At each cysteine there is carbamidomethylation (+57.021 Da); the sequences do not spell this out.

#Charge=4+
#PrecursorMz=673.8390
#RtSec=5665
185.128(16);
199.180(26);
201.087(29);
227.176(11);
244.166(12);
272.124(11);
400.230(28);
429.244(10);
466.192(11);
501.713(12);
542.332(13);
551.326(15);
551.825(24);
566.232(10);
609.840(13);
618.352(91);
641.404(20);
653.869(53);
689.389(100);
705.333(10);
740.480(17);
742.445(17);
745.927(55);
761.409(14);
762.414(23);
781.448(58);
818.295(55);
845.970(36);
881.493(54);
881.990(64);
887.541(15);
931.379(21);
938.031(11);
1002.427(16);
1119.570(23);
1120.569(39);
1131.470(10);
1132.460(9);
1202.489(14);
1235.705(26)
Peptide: MGEEGDQAIAEALAAPNHFVLKPQR (confidence 99%)
Precursor mass error: -6.3 ppm
Intensity explained: 74%
Backbone bonds with an ion: 12 of 24
Protein match: Glutathione synthetase (Gss, G3HAP7)
Measured neutral mass: 2691.327 Da
Peak identities:
internal-AI	185.128
internal-AE	201.087
internal-AEA	272.124
y3	400.230
y10-17(2+)	609.840
y10(2+)	618.352
y5	641.404
y11(2+)	653.869
y12(2+)	689.389
y6	740.480
y13(2+)	745.927
y14(2+)	781.448
b8	818.295
y15(2+)	845.970
y16(2+)	881.493
y16(2+) isotope	881.990
y7	887.541
b9	931.379
y17(2+)	938.031
b10	1002.427
b11	1131.470
b12	1202.489
y10	1235.705

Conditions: The sample material stems from Cricetulus griseus. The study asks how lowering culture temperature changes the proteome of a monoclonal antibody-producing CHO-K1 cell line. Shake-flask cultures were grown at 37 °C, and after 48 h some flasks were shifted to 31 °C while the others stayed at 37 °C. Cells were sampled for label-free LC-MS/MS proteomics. Conditions of this sample: strain: CHO-K1 (monoclonal antibody producing); material: cells; medium: SFM-II; treatment: 37 °C (no shift). The protein sample was treated with trypsin for digestion. Instrument used: Orbitrap Eclipse. Fragmentation used: HCD.